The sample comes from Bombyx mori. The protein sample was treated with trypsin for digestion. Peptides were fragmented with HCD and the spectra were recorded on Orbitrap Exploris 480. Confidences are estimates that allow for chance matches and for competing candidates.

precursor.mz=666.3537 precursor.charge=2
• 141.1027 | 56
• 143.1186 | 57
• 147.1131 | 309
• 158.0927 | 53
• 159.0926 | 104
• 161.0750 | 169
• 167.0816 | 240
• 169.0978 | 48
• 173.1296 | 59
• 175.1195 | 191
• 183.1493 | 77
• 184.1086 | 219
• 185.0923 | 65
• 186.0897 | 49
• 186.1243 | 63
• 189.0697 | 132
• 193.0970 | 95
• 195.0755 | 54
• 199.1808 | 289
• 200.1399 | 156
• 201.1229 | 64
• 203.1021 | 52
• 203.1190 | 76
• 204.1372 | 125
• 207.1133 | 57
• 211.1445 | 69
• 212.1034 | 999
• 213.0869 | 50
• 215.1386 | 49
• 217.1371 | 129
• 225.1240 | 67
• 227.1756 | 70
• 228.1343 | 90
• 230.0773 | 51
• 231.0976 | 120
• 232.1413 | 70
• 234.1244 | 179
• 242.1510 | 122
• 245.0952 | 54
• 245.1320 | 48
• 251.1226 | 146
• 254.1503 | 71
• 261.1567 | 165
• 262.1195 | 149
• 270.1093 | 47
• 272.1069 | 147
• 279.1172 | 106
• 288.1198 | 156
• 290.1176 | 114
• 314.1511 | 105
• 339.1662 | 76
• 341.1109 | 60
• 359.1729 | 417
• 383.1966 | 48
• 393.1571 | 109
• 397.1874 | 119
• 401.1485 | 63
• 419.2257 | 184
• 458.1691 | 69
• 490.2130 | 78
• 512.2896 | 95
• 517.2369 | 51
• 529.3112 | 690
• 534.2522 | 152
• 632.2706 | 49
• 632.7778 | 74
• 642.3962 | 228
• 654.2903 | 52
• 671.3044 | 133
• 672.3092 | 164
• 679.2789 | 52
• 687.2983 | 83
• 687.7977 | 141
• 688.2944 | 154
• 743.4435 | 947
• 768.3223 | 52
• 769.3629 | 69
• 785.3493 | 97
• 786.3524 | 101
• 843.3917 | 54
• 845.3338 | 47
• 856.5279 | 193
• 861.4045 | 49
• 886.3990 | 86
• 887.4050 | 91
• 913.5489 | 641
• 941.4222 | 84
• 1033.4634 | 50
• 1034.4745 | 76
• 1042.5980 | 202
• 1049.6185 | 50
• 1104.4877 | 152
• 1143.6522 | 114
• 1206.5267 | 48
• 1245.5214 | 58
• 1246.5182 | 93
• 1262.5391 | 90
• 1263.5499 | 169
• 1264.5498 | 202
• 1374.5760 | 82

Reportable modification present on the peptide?
No, nothing to report.

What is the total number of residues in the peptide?
13 residues.

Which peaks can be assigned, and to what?
* 175.1195 = y1 +R
* 232.1413 = y2 +G
* 529.3112 = y5 +PSI
* 642.3962 = y6 +L
* 743.4435 = y7 +T
* 856.5279 = y8 +I
* 913.5489 = y9 +G
* 1042.5980 = y10 +E
* 189.0697 = b2 +GM
* 290.1176 = b3 +T
* 158.0927 = y1-NH3
* 512.2896 = y5-NH3
* 272.1069 = b3-H2O
* 401.1485 = b4-H2O
* 458.1691 = b5-H2O
* 672.3092 = b7-H2O
* 161.0750 = a2
* 262.1195 = a3
* 270.1093 = TEG-H2O internal
* 288.1198 = TEG internal

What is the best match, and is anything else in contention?
GMTEGITLPSIGR, 0.99

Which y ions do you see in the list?
y1, y2, y5, y6, y7, y8, y9 and y10.